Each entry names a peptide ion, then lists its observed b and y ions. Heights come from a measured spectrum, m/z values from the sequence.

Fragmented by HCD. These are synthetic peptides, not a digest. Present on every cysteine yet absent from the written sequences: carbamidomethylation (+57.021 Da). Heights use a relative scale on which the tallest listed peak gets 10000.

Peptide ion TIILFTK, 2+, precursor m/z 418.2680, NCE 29
147.113 1000 y1
215.139 4099 b2
248.160 3799 y2
311.202 100 y5++
328.223 400 b3
367.744 100 y6++
395.229 4399 y3
508.313 2900 y4
621.397 10000 y5
734.481 500 y6

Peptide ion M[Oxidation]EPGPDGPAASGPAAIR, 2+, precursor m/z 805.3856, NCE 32
175.119 400 y1
277.085 600 b2
288.203 200 y2
359.240 200 y3
374.138 200 b3
431.159 200 b4
455.759 200 y10++
484.270 100 y11++
527.330 300 y5
584.352 700 y6
590.309 1600 y13++
618.820 1000 y14++
667.347 10000 y15++
671.383 1500 y7
742.421 800 y8
813.458 200 y9
910.510 1500 y10
967.532 3000 y11
1082.559 300 y12
1179.612 800 y13
1236.633 600 y14
1333.686 1100 y15

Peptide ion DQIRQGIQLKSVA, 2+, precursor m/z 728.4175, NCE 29
244.093 1428 b2
404.250 2380 y4
406.225 476 b7++
470.254 2142 b8++
513.278 952 b4
517.334 714 y5
526.796 952 b9++
590.844 714 b10++
634.359 10000 b11++
641.337 476 b5
645.393 238 y6
670.904 1190 y12++
683.894 3333 b12++
698.358 714 b6
811.442 3333 b7
939.501 5479 b8
1052.585 6904 b9
1180.680 1190 b10

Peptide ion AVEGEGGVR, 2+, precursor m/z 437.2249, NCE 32
171.113 3799 b2
175.119 1600 y1
274.187 300 y2
300.155 100 b3
331.209 900 y3
388.230 3501 y4
517.273 1000 y5
574.294 6299 y6
703.337 10000 y7
802.405 100 y8